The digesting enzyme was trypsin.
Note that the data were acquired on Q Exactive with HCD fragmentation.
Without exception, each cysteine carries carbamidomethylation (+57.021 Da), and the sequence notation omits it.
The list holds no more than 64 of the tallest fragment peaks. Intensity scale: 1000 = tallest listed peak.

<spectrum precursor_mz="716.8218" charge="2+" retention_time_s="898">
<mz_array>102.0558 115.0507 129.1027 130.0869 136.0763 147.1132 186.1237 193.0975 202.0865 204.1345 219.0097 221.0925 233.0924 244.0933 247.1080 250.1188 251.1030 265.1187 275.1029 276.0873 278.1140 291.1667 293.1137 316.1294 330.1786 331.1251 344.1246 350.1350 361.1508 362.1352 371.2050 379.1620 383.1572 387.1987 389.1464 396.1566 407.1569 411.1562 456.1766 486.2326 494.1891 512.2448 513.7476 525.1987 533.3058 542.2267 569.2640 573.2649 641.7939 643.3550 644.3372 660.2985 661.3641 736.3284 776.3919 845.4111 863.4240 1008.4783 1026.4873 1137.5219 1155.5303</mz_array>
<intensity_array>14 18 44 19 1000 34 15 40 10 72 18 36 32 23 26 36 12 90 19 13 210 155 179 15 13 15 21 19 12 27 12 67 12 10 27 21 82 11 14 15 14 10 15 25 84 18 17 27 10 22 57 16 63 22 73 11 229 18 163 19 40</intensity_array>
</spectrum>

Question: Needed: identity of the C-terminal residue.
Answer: The residue is lysine (K).

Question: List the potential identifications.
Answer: GGYEYSDQK[GG]SGK
Estimated confidence: secure
Close rivals: none in contention

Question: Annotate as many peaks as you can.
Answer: [(102.06, "immonium E"), (115.05, "b2+"), (129.10, "y1-H2O+"), (130.09, "y1-NH3+"), (136.08, "immonium Y"), (147.11, "y1+"), (186.12, "y2-H2O+"), (193.10, "GY-CO internal"), (204.13, "y2+"), (221.09, "GY internal"), (233.09, "YS-H2O internal"), (244.09, "DQ internal"), (250.12, "a3+"), (251.10, "YS internal"), (265.12, "YE-CO internal"), (275.10, "YE-H2O internal"), (278.11, "b3+"), (291.17, "y3+"), (293.11, "YE internal"), (330.18, "K[GG]S internal"), (331.13, "SDQ internal"), (350.14, "GYE internal"), (371.21, "QK[GG] internal"), (379.16, "a4+"), (387.20, "K[GG]SG internal"), (389.15, "b4-H2O+"), (407.16, "b4+"), (456.18, "YEY internal"), (486.23, "DQK[GG] internal"), (494.19, "YSDQ internal"), (513.75, "y8++"), (533.31, "y4+"), (569.26, "y9-H2O++"), (573.26, "SDQK[GG] internal"), (643.36, "y5-H2O+"), (644.34, "y5-NH3+"), (661.36, "y5+"), (776.39, "y6+"), (845.41, "y7-H2O+"), (863.42, "y7+"), (1008.48, "y8-H2O+"), (1026.49, "y8+"), (1137.52, "y9-H2O+"), (1155.53, "y9+")]

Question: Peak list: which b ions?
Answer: b2, b3 and b4.